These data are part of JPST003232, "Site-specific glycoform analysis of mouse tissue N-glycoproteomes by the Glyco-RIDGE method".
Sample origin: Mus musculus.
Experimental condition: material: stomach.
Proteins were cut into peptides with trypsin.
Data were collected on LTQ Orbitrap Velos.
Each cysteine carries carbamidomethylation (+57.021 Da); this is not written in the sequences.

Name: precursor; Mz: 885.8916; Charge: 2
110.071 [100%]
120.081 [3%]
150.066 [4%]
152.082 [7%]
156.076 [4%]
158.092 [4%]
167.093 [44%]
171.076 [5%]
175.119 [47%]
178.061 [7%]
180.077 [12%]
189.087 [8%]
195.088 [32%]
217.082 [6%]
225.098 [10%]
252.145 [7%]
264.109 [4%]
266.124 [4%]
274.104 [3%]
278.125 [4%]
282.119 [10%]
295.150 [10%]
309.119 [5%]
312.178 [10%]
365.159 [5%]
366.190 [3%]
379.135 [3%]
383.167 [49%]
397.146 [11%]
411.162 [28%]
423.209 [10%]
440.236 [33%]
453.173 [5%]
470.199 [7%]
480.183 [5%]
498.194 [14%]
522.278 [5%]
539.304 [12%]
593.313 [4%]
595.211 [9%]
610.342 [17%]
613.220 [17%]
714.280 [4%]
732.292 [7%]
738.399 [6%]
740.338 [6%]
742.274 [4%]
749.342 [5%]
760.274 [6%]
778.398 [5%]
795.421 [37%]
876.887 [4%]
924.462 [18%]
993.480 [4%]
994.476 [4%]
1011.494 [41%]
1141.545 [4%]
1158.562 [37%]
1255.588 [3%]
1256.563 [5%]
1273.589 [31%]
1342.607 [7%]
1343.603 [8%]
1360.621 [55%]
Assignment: SEGHSDFSEGQAVGAHR (confidence 99%)
Modifications: none; Molecular formula: C72H107N25O28; Theoretical neutral mass: 1769.7717 Da; Precursor mass error: -1.7 ppm; Intensity explained: 90%; Observed mass: 1769.769 Da; Termini: one end was not made by the enzyme; Order taken from the database: S1-E2, G14-A15
Matched peaks:
y(1): 175.119
y(2): 312.178
y(4): 440.236
y(5): 539.304
y(6): 610.342
y(7): 738.399
y(8): 795.421
y(9): 924.462
y(10): 1011.494
y(11): 1158.562
y(12): 1273.589
y(13): 1360.621
y(14)++: 749.342
b(2): 217.082
b(3): 274.104
b(4): 411.162
b(5): 498.194
b(6): 613.220
y(1)-NH3: 158.092
y(2)-NH3: 295.150
y(3)-NH3: 366.190
y(4)-NH3: 423.209
y(5)-NH3: 522.278
y(6)-NH3: 593.313
y(8)-NH3: 778.398
y(10)-H2O: 993.480
y(10)-NH3: 994.476
y(11)-NH3: 1141.545
y(12)-H2O: 1255.588
y(12)-NH3: 1256.563
y(13)-H2O: 1342.607
y(13)-NH3: 1343.603
y(14)-H2O++: 740.338
b(5)-H2O: 480.183
b(6)-H2O: 595.211
b(7)-H2O: 742.274
a(2): 189.087
a(4): 383.167
a(5): 470.199
precursor-H2O++: 876.887
GH-CO internal: 167.093
GH internal: 195.088
HS internal: 225.098
GHS-H2O internal: 264.109
GAH internal: 266.124
GHS internal: 282.119
GHSD internal: 397.146
H immonium: 110.071
F immonium: 120.081